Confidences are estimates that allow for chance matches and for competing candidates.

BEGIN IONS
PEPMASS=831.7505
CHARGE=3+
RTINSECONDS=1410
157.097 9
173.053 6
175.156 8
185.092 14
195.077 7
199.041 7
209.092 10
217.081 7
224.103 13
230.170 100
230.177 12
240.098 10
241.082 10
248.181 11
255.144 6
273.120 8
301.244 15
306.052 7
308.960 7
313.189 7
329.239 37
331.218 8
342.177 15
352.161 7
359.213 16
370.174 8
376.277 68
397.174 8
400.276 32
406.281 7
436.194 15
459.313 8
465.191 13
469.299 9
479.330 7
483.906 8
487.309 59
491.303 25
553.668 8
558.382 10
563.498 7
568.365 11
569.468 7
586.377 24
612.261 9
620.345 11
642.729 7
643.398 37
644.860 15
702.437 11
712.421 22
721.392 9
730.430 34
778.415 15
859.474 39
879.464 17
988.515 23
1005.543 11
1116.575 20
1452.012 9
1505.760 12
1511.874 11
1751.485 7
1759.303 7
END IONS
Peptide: [TMT6plex]-VASVGSEEQPSGGAETGTEDK[TMT6plex] 99%
Elemental formula: C97[13C]8H171N25[15N]2O42
Precursor mass error: +0.5 ppm
Explained intensity: 67%
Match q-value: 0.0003
Protein: Mitochondrial poly(A) polymerase (Mtpap, D3ZPN5)
Location: 55-75
Annotated peaks:
157.097: int VG
185.092: int PS
217.081: int SE
230.170: intact tag
273.120: int SGGA
301.244: a1
329.239: b1
370.174: int QPSG
376.277: y1
400.276: b2
459.313: a3
469.299: b3-H2O
487.309: b3
491.303: y2
558.382: a4
568.365: b4-H2O
586.377: b4
620.345: y3
643.398: b5
702.437: a6
712.421: b6-H2O
721.392: y4
730.430: b6
778.415: y5
859.474: b7
879.464: y6
988.515: b8
1116.575: b9

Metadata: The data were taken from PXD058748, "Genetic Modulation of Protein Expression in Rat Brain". The origin of the sample is Rattus norvegicus. Experimental condition: material: whole brain. The protease here was trypsin. Spectra from Orbitrap Fusion, fragmentation method HCD.